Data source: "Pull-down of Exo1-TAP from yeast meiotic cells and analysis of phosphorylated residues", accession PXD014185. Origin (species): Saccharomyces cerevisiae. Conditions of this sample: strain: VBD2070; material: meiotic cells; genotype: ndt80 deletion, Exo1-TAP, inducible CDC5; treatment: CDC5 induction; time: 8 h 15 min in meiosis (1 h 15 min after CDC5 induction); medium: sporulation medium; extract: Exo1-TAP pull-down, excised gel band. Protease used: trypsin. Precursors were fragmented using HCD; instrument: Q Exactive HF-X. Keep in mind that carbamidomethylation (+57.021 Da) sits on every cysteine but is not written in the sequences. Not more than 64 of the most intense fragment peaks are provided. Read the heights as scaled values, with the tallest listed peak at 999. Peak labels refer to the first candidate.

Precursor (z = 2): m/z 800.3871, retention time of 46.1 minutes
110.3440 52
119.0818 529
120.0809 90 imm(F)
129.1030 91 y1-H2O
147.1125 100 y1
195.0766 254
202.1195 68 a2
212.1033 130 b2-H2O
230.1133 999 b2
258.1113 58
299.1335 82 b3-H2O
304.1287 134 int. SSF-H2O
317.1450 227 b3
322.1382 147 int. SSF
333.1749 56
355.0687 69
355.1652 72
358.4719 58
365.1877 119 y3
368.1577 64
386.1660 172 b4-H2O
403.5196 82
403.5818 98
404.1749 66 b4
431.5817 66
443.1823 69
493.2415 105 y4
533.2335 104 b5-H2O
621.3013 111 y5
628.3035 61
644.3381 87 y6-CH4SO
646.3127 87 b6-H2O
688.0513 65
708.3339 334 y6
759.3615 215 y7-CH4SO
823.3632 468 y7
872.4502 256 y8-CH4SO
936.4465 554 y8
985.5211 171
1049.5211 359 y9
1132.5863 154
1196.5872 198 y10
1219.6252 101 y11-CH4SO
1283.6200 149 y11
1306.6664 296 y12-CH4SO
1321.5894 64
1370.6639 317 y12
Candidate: TQSSFLLDSQQM(ox)AK
Assignment confidence: 0.99
PTMs: oxidation on M12; Chemical formula: C67H110N18O25S; Calculated monoisotopic mass: 1598.7610 Da; Intensity explained: 75%; Bonds covered: 11 of 13; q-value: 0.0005; Organism: Saccharomyces cerevisiae; Precursor neutral mass: 1598.760 Da